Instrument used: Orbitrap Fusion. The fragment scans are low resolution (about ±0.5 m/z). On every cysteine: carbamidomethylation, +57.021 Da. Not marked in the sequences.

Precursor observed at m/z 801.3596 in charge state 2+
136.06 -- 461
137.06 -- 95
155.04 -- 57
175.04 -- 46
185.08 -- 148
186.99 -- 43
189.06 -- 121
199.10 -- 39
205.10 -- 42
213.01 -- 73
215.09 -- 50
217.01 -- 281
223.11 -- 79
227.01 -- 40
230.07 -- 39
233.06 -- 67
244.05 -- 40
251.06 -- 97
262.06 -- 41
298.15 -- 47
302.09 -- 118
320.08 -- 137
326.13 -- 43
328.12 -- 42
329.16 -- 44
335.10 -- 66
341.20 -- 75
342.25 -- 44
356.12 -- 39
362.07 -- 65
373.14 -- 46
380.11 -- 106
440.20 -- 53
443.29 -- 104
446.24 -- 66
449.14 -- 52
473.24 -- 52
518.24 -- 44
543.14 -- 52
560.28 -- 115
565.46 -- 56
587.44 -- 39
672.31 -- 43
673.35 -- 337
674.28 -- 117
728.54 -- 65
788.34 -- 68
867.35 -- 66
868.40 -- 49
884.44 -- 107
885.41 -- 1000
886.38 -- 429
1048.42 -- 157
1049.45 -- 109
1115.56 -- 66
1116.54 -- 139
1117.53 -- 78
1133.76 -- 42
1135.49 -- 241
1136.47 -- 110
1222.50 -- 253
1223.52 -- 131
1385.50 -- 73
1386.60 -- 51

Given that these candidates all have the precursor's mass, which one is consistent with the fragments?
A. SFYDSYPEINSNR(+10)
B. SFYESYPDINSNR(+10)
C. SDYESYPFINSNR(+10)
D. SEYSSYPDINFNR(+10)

D (SEYSSYPDINFNR(+10)).

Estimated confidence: firm
Peaks accounted for: y1 = 185.08, y3 = 446.24, y4 = 560.28, y5 = 673.35, y6 = 788.34, y7 = 885.41, y7^2+ = 443.29, y8 = 1048.42, y9 = 1135.49, y10 = 1222.50, y11 = 1385.50, b2 = 217.01, b3 = 380.11, y4-NH3 = 543.14, y7-H2O = 867.35, b2-H2O = 199.10, b3-H2O = 362.07, b4-H2O = 449.14, a2 = 189.06, imm. Y = 136.06, y5 isotope = 674.28, y7 isotope = 886.38, y8 isotope = 1049.45, y9 isotope = 1136.47, y10 isotope = 1223.52, y11 isotope = 1386.60